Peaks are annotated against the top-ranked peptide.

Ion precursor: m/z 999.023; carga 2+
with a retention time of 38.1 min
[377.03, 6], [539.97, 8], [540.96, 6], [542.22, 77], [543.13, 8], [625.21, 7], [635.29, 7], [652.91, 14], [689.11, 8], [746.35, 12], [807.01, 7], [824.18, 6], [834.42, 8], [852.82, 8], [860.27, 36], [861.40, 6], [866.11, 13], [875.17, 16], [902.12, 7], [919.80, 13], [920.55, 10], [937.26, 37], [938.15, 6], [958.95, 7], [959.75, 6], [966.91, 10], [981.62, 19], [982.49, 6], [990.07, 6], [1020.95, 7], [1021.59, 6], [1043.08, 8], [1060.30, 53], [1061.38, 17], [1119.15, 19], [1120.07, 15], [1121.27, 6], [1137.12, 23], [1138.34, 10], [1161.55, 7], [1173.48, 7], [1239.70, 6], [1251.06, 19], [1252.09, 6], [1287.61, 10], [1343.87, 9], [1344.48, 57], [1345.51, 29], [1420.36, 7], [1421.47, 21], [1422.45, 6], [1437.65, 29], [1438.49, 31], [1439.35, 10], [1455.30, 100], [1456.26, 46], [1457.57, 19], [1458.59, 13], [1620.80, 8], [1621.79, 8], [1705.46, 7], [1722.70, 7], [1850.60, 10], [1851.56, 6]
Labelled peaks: 377.03 b3, 539.97 b4, 542.22 y5, 543.13 y5 13C, 625.21 a5, 652.91 b5, 689.11 y6, 746.35 y7, 807.01 b7-NH3, 824.18 b7, 860.27 y8, 861.40 y8 13C, 875.17 y16 2+, 937.26 b8, 938.15 b8 13C, 1060.30 y10, 1061.38 y10 13C, 1119.15 b10-H2O, 1120.07 b10-H2O 13C, 1137.12 b10, 1173.48 y11, 1287.61 y12, 1344.48 y13, 1345.51 y13 13C, 1437.65 b13-H2O, 1438.49 b13-NH3, 1439.35 b13-NH3 13C, 1455.30 b13, 1456.26 b13 13C, 1457.57 y14, 1458.59 y14 13C, 1620.80 y15, 1621.79 y15 13C, 1705.46 b16-NH3, 1722.70 b16, 1850.60 b17, 1851.56 b17 13C
Match: TM(ox)QYIGNITVNGFPGIQK, probability 99%
PTMs: oxidation on M2
Chemical formula: C89H141N23O27S
Monoisotopic mass: 1996.0088 Da
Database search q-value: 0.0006
Organism: Trichococcus patagoniensis
Stretches of unproven order: T1-M2, T9-V10, P14-I16

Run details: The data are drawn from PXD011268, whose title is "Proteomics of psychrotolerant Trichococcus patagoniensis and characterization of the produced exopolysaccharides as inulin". Biological source: Trichococcus patagoniensis. Experimental condition: strain: DSM 18806T; material: cells; treatment: growth at 30 °C; extract: French press lysate, in-gel tryptic digest; fraction: gel slice d. Peptides were generated by digestion with trypsin. Mass spectrometer: LTQ Orbitrap. Fragmentation method: CID. MS2 resolution: low (0.5 m/z tolerance).